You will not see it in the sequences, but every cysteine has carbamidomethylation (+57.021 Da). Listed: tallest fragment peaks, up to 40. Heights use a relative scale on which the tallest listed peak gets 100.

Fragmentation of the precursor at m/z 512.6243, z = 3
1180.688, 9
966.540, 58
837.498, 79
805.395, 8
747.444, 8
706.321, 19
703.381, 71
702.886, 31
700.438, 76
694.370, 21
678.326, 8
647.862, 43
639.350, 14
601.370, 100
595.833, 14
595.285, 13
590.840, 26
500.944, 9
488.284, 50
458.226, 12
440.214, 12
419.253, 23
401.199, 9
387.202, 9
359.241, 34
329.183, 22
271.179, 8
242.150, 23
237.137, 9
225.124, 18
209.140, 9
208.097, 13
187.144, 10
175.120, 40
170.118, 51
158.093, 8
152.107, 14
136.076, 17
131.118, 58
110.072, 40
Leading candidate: LQNK[hydroxyisobutyryl]EHVIEALR
Certainty: very likely, 90%
Modified residues: hydroxyisobutyrylation on K4 | Formula: C67H114N20O21 | Theoretical neutral mass: 1534.8467 Da | Mass error: +2.8 ppm
What each peak is: Imm-H (110.072), y1-NH3 (158.093), y1 (175.120), int HV-CO (209.140), b2-NH3 (225.124), int HV (237.137), b2 (242.150), y2-NH3 (271.179), int NK[hydroxyisobutyryl] (329.183), y3 (359.241), y7++ (419.253), int NK[hydroxyisobutyryl]E-H2O (440.214), int NK[hydroxyisobutyryl]E (458.226), y4 (488.284), y9++ (590.840), int NK[hydroxyisobutyryl]EH (595.285), y5 (601.370), y10-NH3++ (639.350), y10++ (647.862), y6 (700.438), y11-H2O++ (702.886), y11-NH3++ (703.381), y7 (837.498), y8 (966.540)

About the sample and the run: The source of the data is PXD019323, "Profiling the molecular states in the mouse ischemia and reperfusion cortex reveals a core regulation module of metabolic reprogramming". Sampled organism(s): Mus musculus. Protease: trypsin. Instrument and fragmentation method: Q Exactive Plus, HCD.